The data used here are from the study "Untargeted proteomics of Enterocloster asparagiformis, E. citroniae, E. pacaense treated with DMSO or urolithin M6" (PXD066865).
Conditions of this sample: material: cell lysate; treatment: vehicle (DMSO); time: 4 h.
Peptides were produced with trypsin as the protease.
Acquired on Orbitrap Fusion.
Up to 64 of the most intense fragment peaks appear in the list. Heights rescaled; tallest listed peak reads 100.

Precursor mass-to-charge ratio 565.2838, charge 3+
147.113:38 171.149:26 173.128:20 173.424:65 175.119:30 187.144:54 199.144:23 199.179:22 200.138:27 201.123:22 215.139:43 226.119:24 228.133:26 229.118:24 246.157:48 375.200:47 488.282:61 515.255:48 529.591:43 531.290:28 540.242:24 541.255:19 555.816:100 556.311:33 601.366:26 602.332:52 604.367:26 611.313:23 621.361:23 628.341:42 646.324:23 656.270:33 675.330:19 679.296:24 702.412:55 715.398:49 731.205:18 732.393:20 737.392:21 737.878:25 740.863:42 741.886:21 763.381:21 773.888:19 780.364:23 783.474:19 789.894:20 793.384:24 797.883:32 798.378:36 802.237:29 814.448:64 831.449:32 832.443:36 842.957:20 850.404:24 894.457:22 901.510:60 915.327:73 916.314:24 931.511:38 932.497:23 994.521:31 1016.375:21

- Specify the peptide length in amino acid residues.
  Number of residues: 14.

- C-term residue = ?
  Arginine (R)

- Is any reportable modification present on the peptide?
  No modification to report.

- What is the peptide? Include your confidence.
  VNNEDKYETLIEAR
Confidence: 99%
Close rivals: -

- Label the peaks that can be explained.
  175.12: y_1
246.16: y_2
375.20: y_3
488.28: y_4
601.37: y_5
702.41: y_6
831.45: y_7
994.52: y_8
740.86: y_12^2+
797.88: y_13^2+
675.33: y_11-NH3^2+
798.38: y_13^2+ isotope

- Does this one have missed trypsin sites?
  Cleavage was missed after K6, for a total of 1.

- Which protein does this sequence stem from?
  PASTA domain protein (CLOSTASPAR_05870, C0D9C0, [Clostridium] asparagiforme), residues 265 to 278.